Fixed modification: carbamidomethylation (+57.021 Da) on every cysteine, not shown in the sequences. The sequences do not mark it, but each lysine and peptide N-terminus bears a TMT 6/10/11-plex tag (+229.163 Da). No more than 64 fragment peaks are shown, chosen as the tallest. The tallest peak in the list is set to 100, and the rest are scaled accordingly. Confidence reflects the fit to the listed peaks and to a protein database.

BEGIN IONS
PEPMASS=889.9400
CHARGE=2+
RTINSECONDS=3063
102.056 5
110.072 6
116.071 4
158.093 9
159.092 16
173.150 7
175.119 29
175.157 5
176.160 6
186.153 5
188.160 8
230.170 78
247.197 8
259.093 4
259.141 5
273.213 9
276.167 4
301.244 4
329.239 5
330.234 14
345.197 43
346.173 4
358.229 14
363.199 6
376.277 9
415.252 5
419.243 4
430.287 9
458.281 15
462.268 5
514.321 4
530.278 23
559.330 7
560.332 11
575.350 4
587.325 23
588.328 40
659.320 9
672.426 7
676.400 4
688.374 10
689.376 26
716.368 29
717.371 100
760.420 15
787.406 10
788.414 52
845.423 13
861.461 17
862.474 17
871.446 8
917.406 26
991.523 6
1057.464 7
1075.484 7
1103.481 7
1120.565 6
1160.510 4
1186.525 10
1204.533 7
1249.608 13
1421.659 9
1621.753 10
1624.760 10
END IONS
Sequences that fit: {"QGDEEEWTIVSTR": "90%"}
Elemental formula: C73[13C]4H120N19[15N]O28; Theoretical neutral mass: 1777.8685 Da; Order taken from the database: none
Fragment ions: 175.119 y(1); 276.167 y(2); 363.199 y(3); 462.268 y(4); 575.350 y(5); 676.400 y(6); 862.474 y(7); 991.523 y(8); 1120.565 y(9); 1249.608 y(10); 1421.659 y(12); 358.229 b(1); 415.252 b(2); 530.278 b(3); 659.320 b(4); 917.406 b(6); 1103.481 b(7); 1204.533 b(8); 158.093 y(1)-NH3; 259.141 y(2)-NH3; 346.173 y(3)-NH3; 1186.525 b(8)-H2O; 330.234 a(1); 1075.484 a(7); 102.056 imm. E; 159.092 imm. W; 230.170 cleaved tag

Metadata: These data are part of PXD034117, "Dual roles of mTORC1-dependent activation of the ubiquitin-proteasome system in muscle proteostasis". The sample was prepared from Mus musculus. Conditions of this sample: material: skeletal muscle. The digest was prepared with trypsin. Acquired on Q Exactive HF.